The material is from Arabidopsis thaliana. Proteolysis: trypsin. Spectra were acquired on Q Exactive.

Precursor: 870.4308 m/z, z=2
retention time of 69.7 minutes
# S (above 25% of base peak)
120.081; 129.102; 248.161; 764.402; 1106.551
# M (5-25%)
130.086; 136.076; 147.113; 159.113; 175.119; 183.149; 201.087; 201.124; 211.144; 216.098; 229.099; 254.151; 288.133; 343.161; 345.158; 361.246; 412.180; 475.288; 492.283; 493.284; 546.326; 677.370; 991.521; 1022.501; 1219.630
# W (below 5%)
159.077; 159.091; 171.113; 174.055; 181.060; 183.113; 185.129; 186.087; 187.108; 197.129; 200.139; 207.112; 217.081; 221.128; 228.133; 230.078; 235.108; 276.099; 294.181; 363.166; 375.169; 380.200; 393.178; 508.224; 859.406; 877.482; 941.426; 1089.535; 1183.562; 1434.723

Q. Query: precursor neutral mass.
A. 1738.847 Da; that is (m/z − 1.00728) times 2.

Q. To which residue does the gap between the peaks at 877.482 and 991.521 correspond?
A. A gap of 114.039 fits asparagine (N), residue mass 114.043.

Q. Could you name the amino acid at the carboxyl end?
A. That is lysine (K).

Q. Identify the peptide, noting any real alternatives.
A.
* GTFSQLDNLSMANITK, probability 0.90

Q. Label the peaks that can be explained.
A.
* 120.081 = imm F
* 129.102 = y1-H2O
* 130.086 = y1-NH3
* 147.113 = y1
* 159.077 = b2
* 183.113 = int LS-H2O
* 186.087 = int AN
* 200.139 = int NL-CO
* 201.124 = int LS
* 207.112 = int FS-CO
* 216.098 = int SQ
* 228.133 = int NL
* 230.078 = int DN
* 235.108 = int FS
* 248.161 = y2
* 288.133 = b3-H2O
* 343.161 = int LDN
* 345.158 = int FSQ-H2O
* 361.246 = y3
* 363.166 = int FSQ
* 375.169 = b4-H2O
* 393.178 = b4
* 475.288 = y4
* 546.326 = y5
* 677.370 = y6
* 764.402 = y7
* 877.482 = y8
* 991.521 = y9
* 1089.535 = y10-NH3
* 1106.551 = y10
* 1219.630 = y11
* 1434.723 = y13

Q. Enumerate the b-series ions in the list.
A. b2 and b4.